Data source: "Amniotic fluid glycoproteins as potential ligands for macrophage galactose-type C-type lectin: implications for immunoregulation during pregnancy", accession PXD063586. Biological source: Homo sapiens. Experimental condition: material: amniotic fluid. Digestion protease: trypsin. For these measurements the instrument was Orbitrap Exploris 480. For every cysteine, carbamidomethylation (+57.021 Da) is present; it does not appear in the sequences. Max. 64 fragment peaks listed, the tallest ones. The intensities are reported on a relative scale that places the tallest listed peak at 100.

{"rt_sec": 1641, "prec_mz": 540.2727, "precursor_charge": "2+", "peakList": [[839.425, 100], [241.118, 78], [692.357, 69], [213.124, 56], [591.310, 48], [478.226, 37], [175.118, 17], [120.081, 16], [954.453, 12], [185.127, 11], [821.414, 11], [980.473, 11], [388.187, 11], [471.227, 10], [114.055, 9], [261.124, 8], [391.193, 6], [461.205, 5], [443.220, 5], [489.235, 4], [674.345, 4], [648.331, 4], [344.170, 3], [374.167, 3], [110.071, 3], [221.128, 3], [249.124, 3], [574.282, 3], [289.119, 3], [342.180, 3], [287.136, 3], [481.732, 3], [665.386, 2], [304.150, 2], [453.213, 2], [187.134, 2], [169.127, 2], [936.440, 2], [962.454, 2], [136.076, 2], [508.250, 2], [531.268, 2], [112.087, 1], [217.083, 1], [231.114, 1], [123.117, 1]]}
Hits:
  [Delta:H(2)C(2)]-VDFTLSSER, 85%
PTMs: an acetaldehyde adduct on the N-terminus; Theoretical neutral mass: 1078.5295 Da; Error: +1.3 ppm; Measured neutral mass: 1078.531 Da
Fragment ions: 112.09 is imm(R-NH3), 120.08 is imm(F), 175.12 is y1, 213.12 is a2, 217.08 is int. SE, 221.13 is int. FT-CO, 231.11 is int. FT-H2O, 241.12 is b2, 249.12 is int. FT, 287.14 is y2-NH3, 374.17 is y3-NH3, 388.19 is b3, 391.19 is y3, 471.23 is b4-H2O, 478.23 is y4, 489.24 is b4, 531.27 is parent-H2O++, 574.28 is y5-NH3, 591.31 is y5, 674.35 is y6-H2O, 692.36 is y6, 821.41 is y7-H2O, 839.43 is y7, 936.44 is y8-H2O, 954.45 is y8